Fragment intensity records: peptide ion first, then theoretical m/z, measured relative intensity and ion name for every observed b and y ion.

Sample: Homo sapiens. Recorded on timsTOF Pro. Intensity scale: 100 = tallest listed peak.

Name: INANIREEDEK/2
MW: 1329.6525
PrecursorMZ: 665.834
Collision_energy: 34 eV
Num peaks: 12
228.134 45 b2
276.155 62 y2
299.171 98 b3
649.268 97 y5
682.399 88 b6
811.442 73 b7
940.485 100 b8
1032.496 18 y8
1055.512 70 b9
1103.533 80 y9
1184.554 83 b10
1217.576 82 y10

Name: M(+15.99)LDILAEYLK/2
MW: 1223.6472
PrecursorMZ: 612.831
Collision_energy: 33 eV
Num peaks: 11
261.127 100 b2
376.154 54 b3
423.260 67 y3
489.238 61 b4
552.303 48 y4
623.340 60 y5
736.424 27 y6
802.401 47 b7
849.508 44 y7
964.535 31 y8
1077.619 43 y9

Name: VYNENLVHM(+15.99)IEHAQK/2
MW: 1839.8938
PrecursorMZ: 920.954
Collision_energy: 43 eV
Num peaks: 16
275.171 85 y2
346.208 90 y3
377.182 51 b3
483.267 52 y4
506.225 43 b4
612.310 60 y5
620.267 57 b5
725.394 100 y6
733.352 47 b6
832.420 87 b7
872.429 42 y7
969.479 60 b8
1009.488 42 y8
1108.557 49 y9
1116.514 24 b9
1229.598 53 b10